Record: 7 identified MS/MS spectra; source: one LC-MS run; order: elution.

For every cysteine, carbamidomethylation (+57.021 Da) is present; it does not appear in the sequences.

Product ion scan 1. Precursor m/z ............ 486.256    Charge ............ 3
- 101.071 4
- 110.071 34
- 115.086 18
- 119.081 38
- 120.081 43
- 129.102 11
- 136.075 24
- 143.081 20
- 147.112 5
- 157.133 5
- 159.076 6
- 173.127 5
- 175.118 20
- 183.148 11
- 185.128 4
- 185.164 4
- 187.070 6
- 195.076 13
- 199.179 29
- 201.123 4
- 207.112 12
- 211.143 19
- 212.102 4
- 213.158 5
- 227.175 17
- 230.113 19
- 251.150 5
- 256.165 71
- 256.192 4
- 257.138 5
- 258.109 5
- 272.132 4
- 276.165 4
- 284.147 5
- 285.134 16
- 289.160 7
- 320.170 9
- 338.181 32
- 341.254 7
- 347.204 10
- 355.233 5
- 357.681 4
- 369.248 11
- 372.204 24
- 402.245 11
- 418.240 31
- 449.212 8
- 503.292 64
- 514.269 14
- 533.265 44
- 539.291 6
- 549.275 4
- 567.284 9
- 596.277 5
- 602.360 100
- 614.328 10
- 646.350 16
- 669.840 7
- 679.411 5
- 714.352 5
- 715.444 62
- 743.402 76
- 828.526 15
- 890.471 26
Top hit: TQSLHFPLDAATR, 0.99
Mods: none
Explained peaks: immonium Q at 101.07; immonium H at 110.07; immonium F at 120.08; y1 at 175.12; b2-18 at 212.10; b2 at 230.11; DAA internal at 258.11; y2 at 276.17; b5^2+ at 284.15; SLH-18 internal at 320.17; SLH internal at 338.18; y3 at 347.20; b6^2+ at 357.68; y7^2+ at 372.20; y4 at 418.24; y9^2+ at 514.27; y5 at 533.27; a5 at 539.29; b5-18 at 549.28; b5 at 567.28; y11^2+ at 614.33; y6 at 646.35; y12-17^2+ at 669.84; b6 at 714.35; y7 at 743.40; y8 at 890.47

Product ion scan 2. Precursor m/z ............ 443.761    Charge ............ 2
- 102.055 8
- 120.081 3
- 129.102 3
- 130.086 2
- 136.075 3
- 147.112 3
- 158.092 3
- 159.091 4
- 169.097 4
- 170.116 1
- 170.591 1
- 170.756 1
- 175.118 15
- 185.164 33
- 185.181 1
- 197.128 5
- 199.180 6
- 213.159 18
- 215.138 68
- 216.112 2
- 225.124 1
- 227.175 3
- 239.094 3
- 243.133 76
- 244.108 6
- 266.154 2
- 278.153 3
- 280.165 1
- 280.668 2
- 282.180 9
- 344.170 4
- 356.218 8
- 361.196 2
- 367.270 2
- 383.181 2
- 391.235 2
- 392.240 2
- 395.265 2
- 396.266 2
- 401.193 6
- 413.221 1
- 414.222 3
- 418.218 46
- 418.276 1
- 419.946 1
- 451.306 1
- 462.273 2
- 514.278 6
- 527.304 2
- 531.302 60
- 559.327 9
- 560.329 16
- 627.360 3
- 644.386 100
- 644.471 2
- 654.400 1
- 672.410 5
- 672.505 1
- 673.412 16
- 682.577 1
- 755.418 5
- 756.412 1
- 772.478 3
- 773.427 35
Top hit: LEILGWR, 0.99
Mods: none; Protein's organism: Marchantia polymorpha
Explained peaks: immonium E at 102.06; y1-17 at 158.09; immonium W at 159.09; y1 at 175.12; IL-28 internal at 199.18; a2 at 215.14; GW-28 internal at 216.11; b2-18 at 225.12; IL internal at 227.18; b2 at 243.13; GW internal at 244.11; y4^2+ at 266.15; y2-17 at 344.17; b3 at 356.22; y2 at 361.20; y3-17 at 401.19; y3 at 418.22; y4-17 at 514.28; y4 at 531.30; y5-17 at 627.36; y5 at 644.39; y6-18 at 755.42; y6 at 773.43
Probable second peptide in the scan: LVLPALMK, 2+, precursor 442.79. Ions: y1 at 147.11; b2 at 213.16; y2 at 278.15; y3 at 391.24; y4 at 462.27; y5 at 559.33; y6 at 672.41

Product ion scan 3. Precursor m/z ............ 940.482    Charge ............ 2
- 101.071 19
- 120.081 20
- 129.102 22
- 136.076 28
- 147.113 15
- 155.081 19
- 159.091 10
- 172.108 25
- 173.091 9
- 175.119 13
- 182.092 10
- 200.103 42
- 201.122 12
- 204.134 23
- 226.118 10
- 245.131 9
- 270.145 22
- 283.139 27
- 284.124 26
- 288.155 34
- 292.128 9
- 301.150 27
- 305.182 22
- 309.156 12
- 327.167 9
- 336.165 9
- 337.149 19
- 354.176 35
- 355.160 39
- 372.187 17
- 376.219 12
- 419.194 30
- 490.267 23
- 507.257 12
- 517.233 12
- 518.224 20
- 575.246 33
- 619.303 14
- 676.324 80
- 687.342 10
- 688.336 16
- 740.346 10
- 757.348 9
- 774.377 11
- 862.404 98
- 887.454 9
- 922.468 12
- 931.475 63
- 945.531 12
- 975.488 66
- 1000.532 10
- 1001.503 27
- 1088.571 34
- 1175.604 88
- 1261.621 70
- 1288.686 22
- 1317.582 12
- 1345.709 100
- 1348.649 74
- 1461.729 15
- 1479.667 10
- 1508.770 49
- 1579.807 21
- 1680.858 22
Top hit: QATAYGLSLLWGENATGK, 0.99
Mods: none; Protein's organism: Marchantia polymorpha
Explained peaks: a1 at 101.07; y1-18 at 129.10; immonium Y at 136.08; y1 at 147.11; AT-18 internal at 155.08; immonium W at 159.09; a2 at 172.11; AT internal at 173.09; b2-18 at 182.09; b2 at 200.10; LS internal at 201.12; y2 at 204.13; b3-18 at 283.14; b3-17 at 284.12; y3-17 at 288.16; AYG internal at 292.13; b3 at 301.15; y3 at 305.18; b4-18 at 354.18; b4-17 at 355.16; b4 at 372.19; y4 at 376.22; b5-17 at 518.22; b6-17 at 575.25; y6 at 619.30; y7 at 676.32; b7-18 at 687.34; b8-18 at 774.38; y8 at 862.40; b9-18 at 887.45; parent-18^2+ at 931.48; y9 at 975.49; y10 at 1088.57; y11 at 1175.60; y12 at 1288.69; y13 at 1345.71; y14 at 1508.77; y15 at 1579.81; y16 at 1680.86

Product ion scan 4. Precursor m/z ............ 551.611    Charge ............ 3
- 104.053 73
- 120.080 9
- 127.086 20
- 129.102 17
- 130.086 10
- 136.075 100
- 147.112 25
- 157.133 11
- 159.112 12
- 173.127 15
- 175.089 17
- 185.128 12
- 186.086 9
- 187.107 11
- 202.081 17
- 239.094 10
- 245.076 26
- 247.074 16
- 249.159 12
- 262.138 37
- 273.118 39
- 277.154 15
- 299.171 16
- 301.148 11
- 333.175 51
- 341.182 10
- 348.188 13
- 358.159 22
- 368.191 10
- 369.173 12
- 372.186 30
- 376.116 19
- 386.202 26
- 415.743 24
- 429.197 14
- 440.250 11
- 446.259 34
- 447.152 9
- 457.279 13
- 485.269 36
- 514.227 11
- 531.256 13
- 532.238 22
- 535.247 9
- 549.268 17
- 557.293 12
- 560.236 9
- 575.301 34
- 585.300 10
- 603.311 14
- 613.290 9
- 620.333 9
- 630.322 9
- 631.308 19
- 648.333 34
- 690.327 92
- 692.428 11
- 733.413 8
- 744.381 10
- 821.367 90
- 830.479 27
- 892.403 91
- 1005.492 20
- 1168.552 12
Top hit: VSNALYLAMDELADK, 0.99
Mods: none
Explained peaks: immonium M at 104.05; y1-18 at 129.10; y1-17 at 130.09; immonium Y at 136.08; y1 at 147.11; AL-28 internal at 157.13; a2 at 159.11; AL internal at 185.13; NA internal at 186.09; b2 at 187.11; SN internal at 202.08; DE internal at 245.08; MD internal at 247.07; LY-28 internal at 249.16; y2 at 262.14; SNA internal at 273.12; LY internal at 277.15; NAL internal at 299.17; b3 at 301.15; y3 at 333.18; ALY internal at 348.19; DEL internal at 358.16; b4 at 372.19; MDE internal at 376.12; SNAL internal at 386.20; DELA internal at 429.20; y4 at 446.26; AMDE internal at 447.15; b5 at 485.27; y5-18 at 557.29; y5 at 575.30; b6-18 at 630.32; b6-17 at 631.31; b6 at 648.33; y6 at 690.33; y7 at 821.37; y8 at 892.40; y9 at 1005.49; y10 at 1168.55

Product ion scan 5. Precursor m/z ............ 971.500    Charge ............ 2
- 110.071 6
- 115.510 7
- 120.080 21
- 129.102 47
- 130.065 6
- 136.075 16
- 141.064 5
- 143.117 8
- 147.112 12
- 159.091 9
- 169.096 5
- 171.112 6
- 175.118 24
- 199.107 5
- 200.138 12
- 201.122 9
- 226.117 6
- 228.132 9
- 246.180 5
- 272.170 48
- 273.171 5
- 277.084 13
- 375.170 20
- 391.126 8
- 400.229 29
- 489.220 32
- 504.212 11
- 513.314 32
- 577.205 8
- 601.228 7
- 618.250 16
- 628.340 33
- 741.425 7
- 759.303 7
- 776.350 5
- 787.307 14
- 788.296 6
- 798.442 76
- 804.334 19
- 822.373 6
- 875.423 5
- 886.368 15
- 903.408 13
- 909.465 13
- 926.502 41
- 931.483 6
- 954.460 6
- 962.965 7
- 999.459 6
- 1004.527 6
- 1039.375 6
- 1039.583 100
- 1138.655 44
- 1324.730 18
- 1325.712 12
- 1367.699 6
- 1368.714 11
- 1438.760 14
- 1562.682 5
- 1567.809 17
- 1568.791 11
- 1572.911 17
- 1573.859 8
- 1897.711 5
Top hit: NLM(ox)ENWVLQGLDIQPR, 0.99
Mods: oxidation on M3
Explained peaks: GL-28 internal at 143.12; immonium W at 159.09; GL internal at 171.11; y1 at 175.12; a2 at 200.14; QP internal at 226.12; b2 at 228.13; y2 at 272.17; M(ox)E internal at 277.08; b3 at 375.17; M(ox)EN internal at 391.13; y3 at 400.23; b4 at 504.21; y4 at 513.31; M(ox)ENW internal at 577.21; b5-17 at 601.23; b5 at 618.25; y5 at 628.34; y6 at 741.43; b6-17 at 787.31; y7 at 798.44; b6 at 804.33; b7-17 at 886.37; b7 at 903.41; y8-17 at 909.47; y8 at 926.50; b8-17 at 999.46; y9 at 1039.58; y10 at 1138.66; y11 at 1324.73; y12 at 1438.76; y13 at 1567.81

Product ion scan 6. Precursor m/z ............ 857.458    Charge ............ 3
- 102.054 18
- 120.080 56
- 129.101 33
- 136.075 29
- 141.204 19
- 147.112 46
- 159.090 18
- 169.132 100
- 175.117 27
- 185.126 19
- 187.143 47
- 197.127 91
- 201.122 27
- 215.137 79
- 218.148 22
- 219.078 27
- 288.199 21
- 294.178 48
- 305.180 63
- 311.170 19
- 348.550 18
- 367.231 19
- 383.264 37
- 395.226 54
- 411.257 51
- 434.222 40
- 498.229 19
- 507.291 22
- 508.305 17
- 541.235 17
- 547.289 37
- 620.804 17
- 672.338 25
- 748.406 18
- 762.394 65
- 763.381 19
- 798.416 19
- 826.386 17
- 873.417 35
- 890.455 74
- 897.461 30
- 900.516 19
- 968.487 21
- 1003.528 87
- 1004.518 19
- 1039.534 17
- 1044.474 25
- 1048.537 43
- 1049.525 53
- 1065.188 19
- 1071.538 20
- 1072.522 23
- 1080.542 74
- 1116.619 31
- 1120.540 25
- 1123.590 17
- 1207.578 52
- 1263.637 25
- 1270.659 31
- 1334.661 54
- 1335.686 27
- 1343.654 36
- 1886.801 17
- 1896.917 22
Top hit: ITPVPGGVGPM(ox)TIAM(ox)LLQNTLESAK, 0.99
Mods: oxidation on M11 and oxidation on M15
Explained peaks: immonium E at 102.05; y1-18 at 129.10; y1 at 147.11; IA internal at 185.13; a2 at 187.14; b2-18 at 197.13; y2-17 at 201.12; b2 at 215.14; y2 at 218.15; AM(ox) internal at 219.08; b3-18 at 294.18; y3 at 305.18; VPGG internal at 311.17; a4 at 383.26; TPVP internal at 395.23; b4 at 411.26; y4 at 434.22; PVPGGV internal at 507.29; b5 at 508.31; y7 at 762.39; y8-17 at 873.42; y8 at 890.46; y9 at 1003.53; b11-18 at 1004.52; y21-18^2+ at 1071.54; y21^2+ at 1080.54; y10 at 1116.62; b12 at 1123.59; y11 at 1263.64

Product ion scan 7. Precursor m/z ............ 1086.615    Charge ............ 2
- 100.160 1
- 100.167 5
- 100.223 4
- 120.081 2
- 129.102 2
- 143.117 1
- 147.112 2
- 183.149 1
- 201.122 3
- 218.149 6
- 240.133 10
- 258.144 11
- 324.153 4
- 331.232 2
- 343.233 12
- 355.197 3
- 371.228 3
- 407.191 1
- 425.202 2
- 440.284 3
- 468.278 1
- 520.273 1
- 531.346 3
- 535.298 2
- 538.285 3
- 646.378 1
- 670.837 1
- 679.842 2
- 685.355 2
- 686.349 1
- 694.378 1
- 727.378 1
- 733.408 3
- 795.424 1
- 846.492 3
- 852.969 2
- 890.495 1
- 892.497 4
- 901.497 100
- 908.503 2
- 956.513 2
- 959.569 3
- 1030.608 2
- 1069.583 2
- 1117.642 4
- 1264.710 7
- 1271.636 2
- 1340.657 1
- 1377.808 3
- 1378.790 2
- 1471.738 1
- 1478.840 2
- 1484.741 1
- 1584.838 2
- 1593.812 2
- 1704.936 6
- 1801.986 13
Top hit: LSGLPPETIFSALLSDSLIAK, 0.99
Mods: none
Explained peaks: immonium F at 120.08; y1-18 at 129.10; y1 at 147.11; b2 at 201.12; y2 at 218.15; b3-18 at 240.13; b3 at 258.14; PPE internal at 324.15; y3 at 331.23; a4 at 343.23; SGLP internal at 355.20; b4 at 371.23; PPET internal at 425.20; a5 at 440.28; b5 at 468.28; y5 at 531.35; PPETI internal at 538.29; y6 at 646.38; PPETIF internal at 685.36; b7 at 694.38; y7 at 733.41; b8 at 795.42; y8 at 846.49; y16^2+ at 852.97; b9-18 at 890.50; y17-18^2+ at 892.50; y17^2+ at 901.50; b9 at 908.50; y9 at 959.57; y10 at 1030.61; y11 at 1117.64; y12 at 1264.71; y13 at 1377.81; y14 at 1478.84; y16 at 1704.94; y17 at 1801.99

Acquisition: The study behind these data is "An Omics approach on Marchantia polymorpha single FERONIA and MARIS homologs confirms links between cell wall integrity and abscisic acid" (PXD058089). Material from Marchantia polymorpha was analysed. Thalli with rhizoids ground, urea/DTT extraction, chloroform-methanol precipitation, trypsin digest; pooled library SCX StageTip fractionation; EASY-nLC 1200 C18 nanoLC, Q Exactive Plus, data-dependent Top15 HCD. Conditions of this sample: run type: fraction series; material: thallus with rhizoids; pooled conditions: Tak-1, Tak-2, Mpfer-1, Mpmri-1; extract: strong cation exchange fractionation; fraction: SCX fraction 8. The protein sample was treated with trypsin for digestion. How were the spectra acquired? On Q Exactive Plus, using HCD.